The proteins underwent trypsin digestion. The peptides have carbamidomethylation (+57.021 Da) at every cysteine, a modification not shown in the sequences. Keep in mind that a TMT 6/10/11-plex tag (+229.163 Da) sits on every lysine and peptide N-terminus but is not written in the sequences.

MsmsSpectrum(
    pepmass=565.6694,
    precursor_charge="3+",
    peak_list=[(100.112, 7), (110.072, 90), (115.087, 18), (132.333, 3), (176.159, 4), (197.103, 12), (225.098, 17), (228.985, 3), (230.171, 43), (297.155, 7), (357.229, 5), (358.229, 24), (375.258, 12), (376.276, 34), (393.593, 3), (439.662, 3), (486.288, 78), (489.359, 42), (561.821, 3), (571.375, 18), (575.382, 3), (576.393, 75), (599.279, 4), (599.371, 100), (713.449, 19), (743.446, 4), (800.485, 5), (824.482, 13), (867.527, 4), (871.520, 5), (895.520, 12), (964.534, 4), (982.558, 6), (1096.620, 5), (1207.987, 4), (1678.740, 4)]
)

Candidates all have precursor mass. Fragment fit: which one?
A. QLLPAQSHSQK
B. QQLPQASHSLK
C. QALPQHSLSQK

B, namely QQLPQASHSLK.

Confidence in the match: confident
Peak identities:
- immonium H, 110.072
- internal SH-CO, 197.103
- internal SH, 225.098
- cleaved tag, 230.171
- internal PQA, 297.155
- y4²⁺, 357.229
- b1, 358.229
- y1, 376.276
- b2, 486.288
- y2, 489.359
- a3, 571.375
- y3, 576.393
- b3, 599.371
- y4, 713.449
- y5, 800.485
- b5, 824.482
- a6, 867.527
- y6, 871.520
- b6, 895.520
- b7-H2O, 964.534
- b7, 982.558
- y8, 1096.620